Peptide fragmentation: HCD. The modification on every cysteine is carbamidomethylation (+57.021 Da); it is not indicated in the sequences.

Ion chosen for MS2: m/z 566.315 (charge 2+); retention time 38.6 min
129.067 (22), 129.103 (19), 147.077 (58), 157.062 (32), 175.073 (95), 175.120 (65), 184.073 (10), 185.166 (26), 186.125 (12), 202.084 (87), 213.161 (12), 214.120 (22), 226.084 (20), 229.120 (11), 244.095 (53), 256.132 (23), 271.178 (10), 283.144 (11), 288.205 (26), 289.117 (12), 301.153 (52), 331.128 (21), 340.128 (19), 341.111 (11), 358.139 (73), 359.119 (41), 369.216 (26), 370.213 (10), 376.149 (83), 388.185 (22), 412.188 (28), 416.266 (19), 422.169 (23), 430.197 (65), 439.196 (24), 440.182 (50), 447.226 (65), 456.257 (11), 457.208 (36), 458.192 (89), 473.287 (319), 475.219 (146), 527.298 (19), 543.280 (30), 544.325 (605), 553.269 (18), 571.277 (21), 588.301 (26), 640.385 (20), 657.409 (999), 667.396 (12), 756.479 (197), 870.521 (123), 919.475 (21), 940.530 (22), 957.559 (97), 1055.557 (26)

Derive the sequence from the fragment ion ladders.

The precursor is at m/z 566.315, its charge is 2+, and its neutral mass is 1130.615 Da.

y series (read from the C-terminus; start 19.018, water plus a proton):
y1 175.120: +156.102 = R
y2 288.205: +113.085 = L/I
y3 416.266: +128.061 = Q
y4 473.287: +57.021 = G
y5 544.325: +71.038 = A
y6 657.409: +113.084 = L/I
y7 756.479: +99.070 = V
y8 870.521: +114.042 = N
y9 957.559: +87.038 = S
From the last y ion up to MH+: 174.06 = a gap consistent with S + S

From a start of one proton (1.007), the b ions read from the N-terminal end:
b2 175.073: +174.066 = a gap consistent with S + S
b4 376.149: +201.076 = tentatively N + S, order unknown
b5 475.219: +99.070 = V
b6 588.301: +113.082 = L/I

What the steps support is <174.066>SNVLAGQLR; they leave the rest open. L = Leu or Ile.

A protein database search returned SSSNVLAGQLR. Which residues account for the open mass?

- SS: calculated 174.064, observed 174.066
Whole peptide: calculated 1130.604 Da, measured 1130.615.

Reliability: very high, 99%
Peak assignments: 129.067 -> int AG, 147.077 -> a2, 157.062 -> b2-18, 175.073 -> b2, 175.120 -> y1, 184.073 -> int SN-18, 185.166 -> int VL-28, 186.125 -> int NV-28, 202.084 -> int SN, 213.161 -> int VL, 214.120 -> int NV, 244.095 -> b3-18, 271.178 -> y2-17, 283.144 -> int SNV-18, 288.205 -> y2, 289.117 -> int SSN, 301.153 -> int SNV, 358.139 -> b4-18, 359.119 -> b4-17, 370.213 -> int LAGQ, 376.149 -> b4, 388.185 -> int SSNV, 416.266 -> y3, 447.226 -> a5, 456.257 -> y4-17, 457.208 -> b5-18, 458.192 -> b5-17, 473.287 -> y4, 475.219 -> b5, 527.298 -> y5-17, 544.325 -> y5, 571.277 -> b6-17, 588.301 -> b6, 640.385 -> y6-17, 657.409 -> y6, 756.479 -> y7, 870.521 -> y8, 940.530 -> y9-17, 957.559 -> y9